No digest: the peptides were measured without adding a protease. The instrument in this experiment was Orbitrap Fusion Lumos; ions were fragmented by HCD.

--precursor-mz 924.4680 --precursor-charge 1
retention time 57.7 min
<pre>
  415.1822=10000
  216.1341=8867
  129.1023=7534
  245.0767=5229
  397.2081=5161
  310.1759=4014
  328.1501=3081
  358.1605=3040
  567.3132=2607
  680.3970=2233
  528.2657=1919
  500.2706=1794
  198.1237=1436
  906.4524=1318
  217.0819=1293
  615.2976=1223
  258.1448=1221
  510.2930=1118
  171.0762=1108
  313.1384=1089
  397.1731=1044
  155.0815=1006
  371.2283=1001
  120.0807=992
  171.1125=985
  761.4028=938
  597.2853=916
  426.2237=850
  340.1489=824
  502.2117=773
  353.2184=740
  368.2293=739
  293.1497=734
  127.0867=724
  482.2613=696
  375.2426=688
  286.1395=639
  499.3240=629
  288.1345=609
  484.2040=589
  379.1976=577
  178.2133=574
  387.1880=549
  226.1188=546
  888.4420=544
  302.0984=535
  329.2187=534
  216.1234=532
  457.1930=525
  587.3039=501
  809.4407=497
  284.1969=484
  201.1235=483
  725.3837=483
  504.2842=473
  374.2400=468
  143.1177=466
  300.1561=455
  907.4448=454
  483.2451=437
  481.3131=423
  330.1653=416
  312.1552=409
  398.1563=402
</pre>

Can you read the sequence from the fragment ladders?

The uncharged mass of the precursor at m/z 924.4680 (1+) is 923.461 Da.

y series (read from the C-terminus; start 19.018, water plus a proton):
y2 310.1759: +291.1581 = a gap that may be K + Y (this step gives no order)
y3 397.2081: +87.0322 = S
y4 510.2930: +113.0849 = L/I
y5 567.3132: +57.0202 = G
y6 680.3970: +113.0838 = L/I
y7 809.4407: +129.0437 = E
Step from the final y ion to the whole peptide (MH+): 115.03 = D

b ladder from the N-terminus, baseline proton = 1.007:
b2 245.0767: +244.0694 = a gap that may be D + E, or M(+15.99) + P (this step gives no order)
b3 358.1605: +113.0838 = L/I
b4 415.1822: +57.0217 = G
b5 528.2657: +113.0835 = L/I
b6 615.2976: +87.0319 = S
MH+ minus water minus the last b ion: 291.16 = a gap that may be K + Y (this step gives no order)

Result: DELGLS(291.1581 Da), incomplete where a mass is shown. L stands for leucine or isoleucine, which have the same mass.

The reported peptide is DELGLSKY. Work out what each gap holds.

KY weighs 291.158, for the gap of 291.1581.
Total: 923.460 Da calculated, 923.461 Da from the precursor.

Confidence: 99%
Fragment ions: internal LG-CO at 143.1177, internal LG at 171.1125, internal SK-H2O at 198.1237, internal LS at 201.1235, internal SK at 216.1341, a2 at 217.0819, b2 at 245.0767, internal GLS at 258.1448, internal LGL at 284.1969, internal ELG at 300.1561, y2 at 310.1759, internal LSK at 329.2187, a3 at 330.1653, b3 at 358.1605, internal LGLS at 371.2283, y3-H2O at 379.1976, a4 at 387.1880, b4-H2O at 397.1731, y3 at 397.2081, b4 at 415.1822, a5 at 500.2706, y4 at 510.2930, b5 at 528.2657, y5 at 567.3132, a6 at 587.3039, b6-H2O at 597.2853, b6 at 615.2976, y6 at 680.3970, b7-H2O at 725.3837, y7 at 809.4407, parent-H2O at 906.4524, parent-NH3 at 907.4448